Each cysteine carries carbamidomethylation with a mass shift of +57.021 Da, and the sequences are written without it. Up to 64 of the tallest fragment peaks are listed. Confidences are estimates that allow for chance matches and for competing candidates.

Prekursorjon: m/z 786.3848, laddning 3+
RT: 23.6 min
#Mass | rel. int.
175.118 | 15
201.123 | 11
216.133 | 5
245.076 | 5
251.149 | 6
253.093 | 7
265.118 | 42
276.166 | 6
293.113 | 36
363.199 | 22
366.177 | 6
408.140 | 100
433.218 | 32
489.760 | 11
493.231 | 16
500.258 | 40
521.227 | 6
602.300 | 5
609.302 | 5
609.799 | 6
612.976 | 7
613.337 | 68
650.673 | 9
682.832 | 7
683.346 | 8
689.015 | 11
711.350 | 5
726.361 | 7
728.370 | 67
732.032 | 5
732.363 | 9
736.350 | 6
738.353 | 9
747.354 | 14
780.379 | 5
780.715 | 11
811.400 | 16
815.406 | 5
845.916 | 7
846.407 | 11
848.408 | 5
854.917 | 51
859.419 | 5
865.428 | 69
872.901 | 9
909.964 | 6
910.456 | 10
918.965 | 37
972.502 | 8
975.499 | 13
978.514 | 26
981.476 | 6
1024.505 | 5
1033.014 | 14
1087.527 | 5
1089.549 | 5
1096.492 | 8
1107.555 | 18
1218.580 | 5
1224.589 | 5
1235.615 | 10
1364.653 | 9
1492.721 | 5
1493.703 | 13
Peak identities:
175.118 → y1 +R
276.166 → y2 +T
363.199 → y3 +S
500.258 → y4 +H
613.337 → y5 +I
728.370 → y6 +D
865.428 → y7 +H
433.218 → y7^2+
978.514 → y8 +L
489.760 → y8^2+
1107.555 → y9 +E
1235.615 → y10 +Q
1364.653 → y11 +E
682.832 → y11^2+
1493.703 → y12 +E
747.354 → y12^2+
811.400 → y13^2+ +K
854.917 → y14^2+ +S
918.965 → y15^2+ +K
975.499 → y16^2+ +I
650.673 → y16^3+
1033.014 → y17^2+ +D
689.015 → y17^3+
732.032 → y18^3+ +E
293.113 → b2 +YE
408.140 → b3 +D
521.227 → b4 +I
736.350 → b6 +KS
1492.721 → b12
872.901 → b14^2+ +HD
711.350 → y6-NH3
848.408 → y7-NH3
1089.549 → y9-H2O
1218.580 → y10-NH3
609.302 → y10-H2O^2+
609.799 → y10-NH3^2+
845.916 → y14-H2O^2+
846.407 → y14-NH3^2+
909.964 → y15-H2O^2+
910.456 → y15-NH3^2+
1024.505 → y17-NH3^2+
738.353 → b12-NH3^2+
265.118 → a2
493.231 → a4
780.379 → precursor-H2O^3+
780.715 → precursor-NH3^3+
216.133 → int. KS
245.076 → int. ED
251.149 → int. LH
253.093 → int. HD
366.177 → int. LHD
732.363 → y18^3+ iso1
Call: YEDIKSKEEQELHDIHSTR (99%)
PTMs: none; Theoretical neutral mass: 2356.1295 Da; Intensity explained: 92%; Cleavages seen: 18 of 18; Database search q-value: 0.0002; Species: Mus musculus; Observed mass: 2356.133 Da; Stretches of unproven order: none

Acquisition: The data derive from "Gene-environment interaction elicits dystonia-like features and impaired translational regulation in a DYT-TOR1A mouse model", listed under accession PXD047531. Sample origin: Mus musculus. Sample conditions: material: cerebral cortex; treatment: naive (no nerve injury); fraction: 5. The digest was prepared with trypsin. MS/MS on Orbitrap Fusion, fragmentation by HCD.